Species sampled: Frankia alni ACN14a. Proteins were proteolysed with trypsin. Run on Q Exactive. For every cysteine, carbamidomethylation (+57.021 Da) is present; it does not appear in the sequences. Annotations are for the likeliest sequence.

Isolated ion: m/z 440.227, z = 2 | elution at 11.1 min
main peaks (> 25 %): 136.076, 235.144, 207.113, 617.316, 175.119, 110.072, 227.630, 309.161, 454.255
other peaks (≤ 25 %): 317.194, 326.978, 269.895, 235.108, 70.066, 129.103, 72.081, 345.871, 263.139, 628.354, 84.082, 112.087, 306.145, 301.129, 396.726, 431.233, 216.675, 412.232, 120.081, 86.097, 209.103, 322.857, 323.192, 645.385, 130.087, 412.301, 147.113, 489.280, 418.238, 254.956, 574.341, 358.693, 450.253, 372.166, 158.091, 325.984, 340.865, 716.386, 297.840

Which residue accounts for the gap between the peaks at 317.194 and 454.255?
With a residue mass of 137.059, histidine (H) matches the gap of 137.061.

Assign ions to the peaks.
- 72.081: Imm-V
- 110.072: Imm-H
- 112.087: Imm-R-NH3
- 136.076: Imm-Y
- 158.091: y1-NH3
- 175.119: y1
- 209.103: internal HA
- 227.630: y4^2
- 235.144: a2
- 263.139: b2
- 301.129: internal YH
- 309.161: y5^2
- 317.194: y3
- 358.693: y6^2
- 372.166: internal YHA
- 454.255: y4
- 617.316: y5
- 716.386: y6

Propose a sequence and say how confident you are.
YVYHAAR (99%)

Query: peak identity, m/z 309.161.
Peak at m/z 309.161, assigned y5^2: the last 5 residues (YHAAR), charge 2+.

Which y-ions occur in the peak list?
y1, y3, y4, y5 and y6.

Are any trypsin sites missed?
No site was missed.

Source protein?
Esterase (FRAAL0236, Q0RU30), residues 140 to 146.